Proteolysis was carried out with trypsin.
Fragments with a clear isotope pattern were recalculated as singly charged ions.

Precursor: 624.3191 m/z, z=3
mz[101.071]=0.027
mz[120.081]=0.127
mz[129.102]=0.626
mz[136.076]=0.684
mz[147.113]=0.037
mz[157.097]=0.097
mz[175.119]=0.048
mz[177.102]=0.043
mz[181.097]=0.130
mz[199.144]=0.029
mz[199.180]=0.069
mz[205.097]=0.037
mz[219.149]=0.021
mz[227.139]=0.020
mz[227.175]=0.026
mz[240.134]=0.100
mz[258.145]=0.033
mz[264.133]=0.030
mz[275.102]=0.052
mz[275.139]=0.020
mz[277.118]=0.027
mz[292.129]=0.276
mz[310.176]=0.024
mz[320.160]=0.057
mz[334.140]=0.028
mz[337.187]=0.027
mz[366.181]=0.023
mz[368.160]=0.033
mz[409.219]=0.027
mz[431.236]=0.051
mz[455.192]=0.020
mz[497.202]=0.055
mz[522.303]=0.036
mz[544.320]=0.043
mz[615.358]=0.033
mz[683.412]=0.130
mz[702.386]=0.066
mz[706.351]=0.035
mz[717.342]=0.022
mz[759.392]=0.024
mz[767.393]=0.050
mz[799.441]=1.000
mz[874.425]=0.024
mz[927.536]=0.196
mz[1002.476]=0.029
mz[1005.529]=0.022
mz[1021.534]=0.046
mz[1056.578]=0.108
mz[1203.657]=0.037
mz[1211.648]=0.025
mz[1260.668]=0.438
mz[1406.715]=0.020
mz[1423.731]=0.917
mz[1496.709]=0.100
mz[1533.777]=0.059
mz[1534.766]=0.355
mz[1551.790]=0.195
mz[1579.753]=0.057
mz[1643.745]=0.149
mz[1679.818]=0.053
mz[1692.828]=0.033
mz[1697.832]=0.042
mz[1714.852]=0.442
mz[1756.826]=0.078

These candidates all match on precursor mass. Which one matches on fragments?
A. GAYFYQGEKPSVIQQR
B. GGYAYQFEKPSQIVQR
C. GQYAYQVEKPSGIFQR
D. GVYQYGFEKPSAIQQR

The answer is D, GVYQYGFEKPSAIQQR.

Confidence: 0.99
Peak assignments:
101.071,Q immonium
120.081,F immonium
129.102,a2
136.076,Y immonium
157.097,b2
175.119,y1
177.102,GF-CO internal
205.097,GF internal
240.134,EK-H2O internal
258.145,EK internal
264.133,YQ-CO internal
277.118,FE internal
292.129,YQ internal
320.160,b3
334.140,GFE internal
368.160,YGF internal
431.236,y3
455.192,YQY internal
497.202,YGFE internal
544.320,y4
615.358,y5
702.386,y6
767.393,y13-H2O++
799.441,y7
927.536,y8
1056.578,y9
1203.657,y10
1260.668,y11
1406.715,y12-NH3
1423.731,y12
1533.777,y13-H2O
1534.766,y13-NH3
1551.790,y13
1679.818,b15-NH3
1697.832,y14-NH3
1714.852,y14